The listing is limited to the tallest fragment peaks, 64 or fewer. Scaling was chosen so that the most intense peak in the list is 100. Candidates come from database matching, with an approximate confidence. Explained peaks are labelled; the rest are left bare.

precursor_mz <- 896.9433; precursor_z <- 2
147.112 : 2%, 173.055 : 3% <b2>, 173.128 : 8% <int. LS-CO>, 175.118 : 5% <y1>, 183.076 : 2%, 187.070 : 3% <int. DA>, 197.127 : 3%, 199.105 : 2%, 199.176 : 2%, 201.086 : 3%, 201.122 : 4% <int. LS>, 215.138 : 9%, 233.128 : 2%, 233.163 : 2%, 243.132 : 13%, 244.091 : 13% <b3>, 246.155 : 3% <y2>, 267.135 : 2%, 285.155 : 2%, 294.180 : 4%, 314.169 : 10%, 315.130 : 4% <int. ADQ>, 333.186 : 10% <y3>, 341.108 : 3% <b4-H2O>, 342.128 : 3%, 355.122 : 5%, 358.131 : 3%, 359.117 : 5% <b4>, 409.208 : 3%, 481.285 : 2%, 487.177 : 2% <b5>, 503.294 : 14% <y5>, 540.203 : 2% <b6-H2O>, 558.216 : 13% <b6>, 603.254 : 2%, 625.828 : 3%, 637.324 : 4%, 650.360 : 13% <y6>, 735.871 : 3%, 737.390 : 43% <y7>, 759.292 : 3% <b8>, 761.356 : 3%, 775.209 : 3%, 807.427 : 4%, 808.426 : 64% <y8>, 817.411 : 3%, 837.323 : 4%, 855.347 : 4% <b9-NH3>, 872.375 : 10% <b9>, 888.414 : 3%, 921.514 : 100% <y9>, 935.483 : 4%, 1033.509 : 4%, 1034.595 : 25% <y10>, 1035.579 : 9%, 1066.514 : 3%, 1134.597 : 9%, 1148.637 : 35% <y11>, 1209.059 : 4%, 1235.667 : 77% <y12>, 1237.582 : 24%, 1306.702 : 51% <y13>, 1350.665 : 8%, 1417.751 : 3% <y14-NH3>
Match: GDADQASNILASFGLSAR 99%
Calculated monoisotopic mass: 1791.8751 Da; Mass error: -1.7 ppm; Share of listed intensity explained: 75%; Organism: Homo sapiens; Measured neutral mass: 1791.872 Da

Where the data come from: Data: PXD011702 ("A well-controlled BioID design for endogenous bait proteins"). The sample was prepared from Homo sapiens. Sample details: strain: HCT116; material: cells; treatment: doxorubicin and biotin; dose: doxorubicin 1 µM; biotin 50 µM; time: 24 h; medium: McCoy's 5A with dialyzed FBS; extract: streptavidin enrichment of biotinylated proteins. The protein sample was treated with trypsin for digestion. Which instrument? Q Exactive. Note that fragments of known charge are reported as if singly charged.